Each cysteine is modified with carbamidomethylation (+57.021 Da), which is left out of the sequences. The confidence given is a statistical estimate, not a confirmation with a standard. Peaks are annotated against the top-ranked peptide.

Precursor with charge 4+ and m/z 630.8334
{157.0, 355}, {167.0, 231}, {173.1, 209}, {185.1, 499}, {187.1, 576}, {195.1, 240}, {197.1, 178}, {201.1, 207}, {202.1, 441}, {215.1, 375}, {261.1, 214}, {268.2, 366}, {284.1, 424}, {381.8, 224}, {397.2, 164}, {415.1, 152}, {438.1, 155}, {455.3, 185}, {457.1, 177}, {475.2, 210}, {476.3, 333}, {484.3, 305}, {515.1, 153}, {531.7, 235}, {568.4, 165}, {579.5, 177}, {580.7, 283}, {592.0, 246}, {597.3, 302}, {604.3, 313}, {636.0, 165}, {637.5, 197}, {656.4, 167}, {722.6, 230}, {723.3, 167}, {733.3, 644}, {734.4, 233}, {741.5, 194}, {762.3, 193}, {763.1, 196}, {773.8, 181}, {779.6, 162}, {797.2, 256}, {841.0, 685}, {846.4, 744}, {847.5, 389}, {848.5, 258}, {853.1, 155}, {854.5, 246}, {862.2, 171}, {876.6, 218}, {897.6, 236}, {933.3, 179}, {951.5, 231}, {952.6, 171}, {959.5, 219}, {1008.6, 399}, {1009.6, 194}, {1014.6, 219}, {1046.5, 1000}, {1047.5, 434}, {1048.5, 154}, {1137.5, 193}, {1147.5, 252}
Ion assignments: 268.2 (y2 +LK(+8.01)), 397.2 (y3 +E), 484.3 (y4 +S), 597.3 (y5 +L), 854.5 (y8 +GSL), 951.5 (y9 +P), 1008.6 (y10 +G), 1137.5 (y11 +E), 779.6 (y15²⁺), 876.6 (y17²⁺ +GH), 933.3 (y18²⁺ +L), 1014.6 (y19²⁺ +Y), 202.1 (b2 +SN), 604.3 (b18³⁺), 185.1 (b2-NH3), 475.2 (b5-H2O), 952.6 (y9 M+1), 1009.6 (y10 M+1)
Best candidate: SNPGHYLGHLIGHEGPGSLLSELK(+8.01) - confident
Formula: C106[13C]6H174N30[15N]2O34
Matched intensity: 27%
Bond coverage: 14 of 23
Organism: Homo sapiens
Precursor neutral mass: 2519.304 Da
Order not fixed by the main ion series: S1-N2, P3-H5, G8-H9, L10-H13, G17-S18, L23-K24

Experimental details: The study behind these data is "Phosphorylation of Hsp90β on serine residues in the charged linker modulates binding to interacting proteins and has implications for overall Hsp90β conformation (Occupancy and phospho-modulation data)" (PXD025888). Species: Homo sapiens. Measurements were performed with Orbitrap Fusion as the instrument. MS2 resolution: low (0.5 m/z tolerance).